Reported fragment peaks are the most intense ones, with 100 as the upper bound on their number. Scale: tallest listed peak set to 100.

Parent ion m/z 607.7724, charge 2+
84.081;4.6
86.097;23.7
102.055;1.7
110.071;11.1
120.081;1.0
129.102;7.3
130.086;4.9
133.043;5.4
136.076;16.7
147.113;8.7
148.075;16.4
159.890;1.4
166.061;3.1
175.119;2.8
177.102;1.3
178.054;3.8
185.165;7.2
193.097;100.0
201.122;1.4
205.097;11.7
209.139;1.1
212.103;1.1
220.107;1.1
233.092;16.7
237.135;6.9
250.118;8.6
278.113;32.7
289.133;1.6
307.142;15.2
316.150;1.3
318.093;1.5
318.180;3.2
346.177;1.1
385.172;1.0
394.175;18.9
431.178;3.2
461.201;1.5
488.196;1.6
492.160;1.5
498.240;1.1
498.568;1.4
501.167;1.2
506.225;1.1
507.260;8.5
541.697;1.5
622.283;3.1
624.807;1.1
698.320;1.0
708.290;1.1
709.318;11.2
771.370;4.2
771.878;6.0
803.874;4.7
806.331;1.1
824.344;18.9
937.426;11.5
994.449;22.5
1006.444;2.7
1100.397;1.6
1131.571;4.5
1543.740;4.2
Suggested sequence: [Carbamidomethyl]-YGLDSDLSC[Carbamidomethyl]K
Posterior probability: 0.85
Matched intensity: 71%
Bonds covered: 9 of 9
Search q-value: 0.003
Species: Homo sapiens
Residues the ladder does not order: none
Ions assigned:
- 147.11: y1
- 307.14: y2
- 394.18: y3
- 507.26: y4
- 622.28: y5
- 709.32: y6
- 824.34: y7
- 937.43: y8
- 994.45: y9
- 278.11: b2
- 506.23: b4
- 708.29: b6
- 129.10: y1-H2O
- 130.09: y1-NH3
- 289.13: y2-H2O
- 806.33: y7-H2O
- 193.10: a1
- 250.12: a2
- 201.12: int. LS
- 316.15: int. LDS
- 318.09: int. DSD
- 431.18: int. LDSD
- 84.08: Imm-K-NH3
- 86.10: Imm-L/I
- 133.04: Imm-C(cam)
- 136.08: Imm-Y

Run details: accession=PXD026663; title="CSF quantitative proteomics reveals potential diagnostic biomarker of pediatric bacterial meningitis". Organism(s): Homo sapiens. The proteins had been digested by trypsin. Analysis was carried out on Q Exactive. Fragment m/z values are singly charged equivalents where a charge could be assigned, and as recorded otherwise.